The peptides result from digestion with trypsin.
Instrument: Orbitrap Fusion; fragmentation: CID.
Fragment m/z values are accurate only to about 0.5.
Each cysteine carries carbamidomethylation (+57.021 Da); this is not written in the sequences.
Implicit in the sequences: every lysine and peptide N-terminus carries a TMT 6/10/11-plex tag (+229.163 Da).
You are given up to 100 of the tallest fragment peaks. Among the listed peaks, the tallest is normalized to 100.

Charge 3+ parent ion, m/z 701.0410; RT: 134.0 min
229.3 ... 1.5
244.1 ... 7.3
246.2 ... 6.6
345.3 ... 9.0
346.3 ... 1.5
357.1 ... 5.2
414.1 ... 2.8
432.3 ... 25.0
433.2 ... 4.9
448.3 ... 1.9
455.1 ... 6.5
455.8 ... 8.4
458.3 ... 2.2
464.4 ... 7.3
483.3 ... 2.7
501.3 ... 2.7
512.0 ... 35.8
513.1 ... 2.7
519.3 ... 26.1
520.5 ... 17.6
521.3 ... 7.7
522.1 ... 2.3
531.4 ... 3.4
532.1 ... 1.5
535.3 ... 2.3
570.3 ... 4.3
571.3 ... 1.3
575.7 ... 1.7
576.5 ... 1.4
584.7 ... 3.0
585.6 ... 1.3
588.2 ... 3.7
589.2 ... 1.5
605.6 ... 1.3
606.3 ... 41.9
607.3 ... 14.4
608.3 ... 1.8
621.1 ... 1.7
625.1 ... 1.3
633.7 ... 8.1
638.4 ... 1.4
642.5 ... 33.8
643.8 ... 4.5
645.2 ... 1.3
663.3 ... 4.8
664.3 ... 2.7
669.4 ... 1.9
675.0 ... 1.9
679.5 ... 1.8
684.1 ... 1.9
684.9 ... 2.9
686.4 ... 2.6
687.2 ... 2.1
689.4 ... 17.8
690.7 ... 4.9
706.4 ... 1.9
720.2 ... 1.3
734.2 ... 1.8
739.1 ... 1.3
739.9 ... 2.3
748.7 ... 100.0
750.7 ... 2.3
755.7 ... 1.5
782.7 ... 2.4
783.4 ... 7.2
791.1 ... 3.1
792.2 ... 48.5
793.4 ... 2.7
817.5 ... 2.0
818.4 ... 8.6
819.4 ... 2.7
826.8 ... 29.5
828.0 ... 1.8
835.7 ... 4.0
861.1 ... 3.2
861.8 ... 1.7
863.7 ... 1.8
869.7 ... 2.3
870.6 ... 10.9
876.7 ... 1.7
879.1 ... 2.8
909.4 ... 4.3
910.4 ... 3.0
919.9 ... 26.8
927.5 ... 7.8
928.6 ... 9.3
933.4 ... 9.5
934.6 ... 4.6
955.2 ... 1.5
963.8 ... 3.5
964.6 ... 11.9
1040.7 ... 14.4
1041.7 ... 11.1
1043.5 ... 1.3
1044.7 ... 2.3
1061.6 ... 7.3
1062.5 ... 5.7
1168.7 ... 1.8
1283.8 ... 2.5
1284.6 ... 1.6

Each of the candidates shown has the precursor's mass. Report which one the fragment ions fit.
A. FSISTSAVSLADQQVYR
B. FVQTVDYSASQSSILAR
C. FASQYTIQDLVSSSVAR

Option C, FASQYTIQDLVSSSVAR. Matched b and y ion counts: 5 for A, 3 for B and 21 for C.

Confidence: 0.99
What each peak is: y2 (246.2), y3 (345.3), y4 (432.3), y5 (519.3), y6 (606.3), y9 (933.4), y10 (1061.6), y10^2 (531.4), b3 (535.3), b4 (663.3), b6 (927.5), b7 (1040.7), b8 (1168.7), b9 (1283.8), b9^2 (642.5), b11^2 (748.7), b12^2 (792.2), b14^2 (879.1), b15^2 (928.6), y5-H2O (501.3), b6-H2O (909.4), y8 or y15-H2O^2 (818.4), y4+i (433.2), y6+i (607.3), b4+i (664.3), y9+i (934.6), b7+i (1041.7), y10+i (1062.5)